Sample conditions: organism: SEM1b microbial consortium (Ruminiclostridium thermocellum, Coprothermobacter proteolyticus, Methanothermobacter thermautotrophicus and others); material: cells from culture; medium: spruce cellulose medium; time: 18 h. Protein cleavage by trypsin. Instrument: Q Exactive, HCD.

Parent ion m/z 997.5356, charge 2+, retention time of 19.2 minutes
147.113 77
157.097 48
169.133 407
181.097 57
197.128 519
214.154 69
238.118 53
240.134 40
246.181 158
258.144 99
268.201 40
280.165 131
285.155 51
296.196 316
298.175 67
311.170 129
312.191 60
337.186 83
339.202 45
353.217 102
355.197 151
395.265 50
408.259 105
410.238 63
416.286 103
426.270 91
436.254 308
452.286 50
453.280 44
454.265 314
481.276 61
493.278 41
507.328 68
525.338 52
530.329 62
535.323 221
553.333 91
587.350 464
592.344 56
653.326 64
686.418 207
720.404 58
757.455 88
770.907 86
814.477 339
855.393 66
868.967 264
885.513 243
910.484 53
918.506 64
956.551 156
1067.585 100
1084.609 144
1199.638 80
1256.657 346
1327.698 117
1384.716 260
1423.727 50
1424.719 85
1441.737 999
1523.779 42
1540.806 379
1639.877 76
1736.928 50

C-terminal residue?
Residue: lysine (K).

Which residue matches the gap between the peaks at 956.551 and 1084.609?
The gap equals 128.058 and corresponds to glutamine (Q), which has a residue mass of 128.059.

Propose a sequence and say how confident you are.
1) VGTPVVGGAGDQAAGAVGNGIVK (99%)

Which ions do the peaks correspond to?
ion	m/z
y1 +K	147.113
y2 +V	246.181
y4 +GI	416.286
y5 +N	530.329
y6 +G	587.350
y7 +V	686.418
y8 +A	757.455
y9 +G	814.477
y10 +A	885.513
y11 +A	956.551
y12 +Q	1084.609
y13 +D	1199.638
y14 +G	1256.657
y15 +A	1327.698
y16 +G	1384.716
y17 +G	1441.737
y18 +V	1540.806
y18²⁺	770.907
y19 +V	1639.877
y20 +P	1736.928
y20²⁺	868.967
b2 +VG	157.097
b3 +T	258.144
b4 +P	355.197
b5 +V	454.265
b6 +V	553.333
y12-NH3	1067.585
y17-H2O	1423.727
y17-NH3	1424.719
y18-NH3	1523.779
y21-H2O²⁺	910.484
b3-H2O	240.134
b4-H2O	337.186
b5-H2O	436.254
b6-H2O	535.323
b7-H2O	592.344
b9-H2O	720.404
a5	426.270
a6	525.338
int. PV-CO	169.133
int. PV	197.128
int. TPV-H2O	280.165
int. NGI	285.155
int. PVV	296.196
int. TPV	298.175
int. PVVG	353.217
int. PVVGG	410.238
int. PVVGGA	481.276

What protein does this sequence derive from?
Xylulose kinase (xylB1, L7VMM9, Thermoclostridium stercorarium), residues 230 to 252.

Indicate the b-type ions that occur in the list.
b2, b3, b4, b5 and b6.